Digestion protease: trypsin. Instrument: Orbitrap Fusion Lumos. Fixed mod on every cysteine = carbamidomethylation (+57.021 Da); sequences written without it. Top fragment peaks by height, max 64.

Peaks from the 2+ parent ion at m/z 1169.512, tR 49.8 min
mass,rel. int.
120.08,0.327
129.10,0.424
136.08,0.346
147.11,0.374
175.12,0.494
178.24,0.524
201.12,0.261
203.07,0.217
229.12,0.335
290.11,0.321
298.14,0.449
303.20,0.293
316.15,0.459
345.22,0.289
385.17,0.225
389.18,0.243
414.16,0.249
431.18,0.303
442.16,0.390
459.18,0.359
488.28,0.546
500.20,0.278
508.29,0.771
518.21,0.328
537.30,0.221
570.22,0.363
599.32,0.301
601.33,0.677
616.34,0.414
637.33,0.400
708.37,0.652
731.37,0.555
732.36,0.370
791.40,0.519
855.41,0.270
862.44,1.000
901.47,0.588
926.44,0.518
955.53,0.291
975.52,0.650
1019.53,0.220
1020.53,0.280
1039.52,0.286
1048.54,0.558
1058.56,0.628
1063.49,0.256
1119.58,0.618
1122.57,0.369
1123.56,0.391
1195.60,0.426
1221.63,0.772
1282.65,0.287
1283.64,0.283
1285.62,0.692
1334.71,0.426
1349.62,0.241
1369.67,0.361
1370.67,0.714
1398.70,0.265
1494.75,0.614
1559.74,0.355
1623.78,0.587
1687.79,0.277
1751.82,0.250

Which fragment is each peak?
y(8)-CH4SO at 862.44; y(4) at 508.29; y(11)-CH4SO at 1285.62; y(6) at 708.37; y(9)-CH4SO at 975.52; y(7)-CH4SO at 791.40; y(8) at 926.44; y(1) at 175.12; y(5) at 637.33; y(10)-CH4SO M+1 at 1123.56; b(5)-NH3 at 442.16; y(10)-CH4SO at 1122.57; b(6)-NH3 at 570.22; b(5) at 459.18; immonium Y at 136.08; y(3) at 345.22; y(9) at 1039.52; y(14)-CH4SO at 1687.79; y(7) at 855.41; y(12)-CH4SO at 1398.70; y(11) at 1349.62

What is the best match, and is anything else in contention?
GTDNAQECLYM[+15.9949]LAM[+15.9949]AEYGLR [0.99]

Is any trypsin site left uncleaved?
No missed cleavages.

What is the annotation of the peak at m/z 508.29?
m/z 508.29 represents y(4), namely the last 4 residues (YGLR), charge 1+.

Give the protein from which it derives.
Outer membrane lipoprotein with TPR domain (bamD, A0A0S3UHT3), residues 63 to 82 (shared; other genes: 4).

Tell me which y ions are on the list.
y1, y3, y4, y5, y6, y7, y8, y9 and y11.